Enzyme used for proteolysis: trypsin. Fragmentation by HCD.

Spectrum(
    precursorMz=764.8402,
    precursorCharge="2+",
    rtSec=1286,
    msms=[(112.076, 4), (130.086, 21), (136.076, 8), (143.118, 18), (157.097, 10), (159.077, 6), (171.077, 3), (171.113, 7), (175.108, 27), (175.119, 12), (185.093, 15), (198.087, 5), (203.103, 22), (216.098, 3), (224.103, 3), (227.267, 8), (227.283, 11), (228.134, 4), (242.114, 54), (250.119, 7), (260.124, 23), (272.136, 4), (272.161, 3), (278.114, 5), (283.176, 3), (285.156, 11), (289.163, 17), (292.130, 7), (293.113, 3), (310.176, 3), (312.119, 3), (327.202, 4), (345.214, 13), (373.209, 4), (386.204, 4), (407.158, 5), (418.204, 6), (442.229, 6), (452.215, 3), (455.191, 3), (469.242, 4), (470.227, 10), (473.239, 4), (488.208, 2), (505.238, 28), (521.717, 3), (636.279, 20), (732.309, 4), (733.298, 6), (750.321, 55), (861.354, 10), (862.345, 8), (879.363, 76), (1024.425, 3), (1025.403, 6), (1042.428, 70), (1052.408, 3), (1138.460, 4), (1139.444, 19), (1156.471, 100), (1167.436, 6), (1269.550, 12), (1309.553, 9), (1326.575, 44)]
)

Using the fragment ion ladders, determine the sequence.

Charge 2+ and m/z 764.8402 put the neutral mass of the precursor at 1527.666 Da.

y ladder as read from the C-terminus, with water plus a proton (19.018) as the base:
y1 175.119: +156.101 = R
y2 289.163: +114.044 = N
y3 418.204: +129.041 = E
y4 505.238: +87.034 = S
y5 636.279: +131.041 = M
y6 750.321: +114.042 = N
y7 879.363: +129.042 = E
y8 1042.428: +163.065 = Y
y9 1156.471: +114.043 = N
y10 1269.550: +113.079 = L/I
y11 1326.575: +57.025 = G
MH+ minus the last y ion: 202.10 = a gap consistent with T + T

The b series goes from the N-terminus, and its starting value is a proton (1.007):
b2 203.103: +202.096 = tentatively A + M, or C + V, or T + T, order unknown
b3 260.124: +57.021 = G
b4 373.209: +113.085 = L/I

The steps fix <gap 202.096>GLNYENMSENR, where a mass stands for residues that they leave open. L = Leu or Ile.

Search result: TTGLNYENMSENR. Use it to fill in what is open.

The gap of 202.096 is TT, calculated 202.095.
Peptide mass: 1527.662 Da (calculated).

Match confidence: 99%
Assigned peaks: 1156.471 -> y9; 879.363 -> y7; 1042.428 -> y8; 750.321 -> y6; 242.114 -> b3-H2O; 1326.575 -> y11; 505.238 -> y4; 175.108 -> a2; 260.124 -> b3; 203.103 -> b2; 636.279 -> y5; 1139.444 -> y9-NH3; 143.118 -> int. GL-CO; 289.163 -> y2; 185.093 -> b2-H2O; 345.214 -> a4; 1269.550 -> y10; 175.119 -> y1; 285.156 -> int. GLN; 470.227 -> b5-NH3; 861.354 -> y7-H2O; 1309.553 -> y11-NH3; 136.076 -> Imm-Y; 862.345 -> y7-NH3; 250.119 -> int. NY-CO; 171.113 -> int. GL; 159.077 -> int. TG; 1025.403 -> y8-NH3; 418.204 -> y3; 733.298 -> y6-NH3; 278.114 -> int. NY; 407.158 -> int. NYE; 272.136 -> y2-NH3; 1138.460 -> y9-H2O; 373.209 -> b4; 228.134 -> int. LN; 732.309 -> y6-H2O; 386.204 -> int. TGLN; 469.242 -> b5-H2O; 521.717 -> y8 2+; 293.113 -> int. YE; 272.161 -> int. TGL; 488.208 -> y4-NH3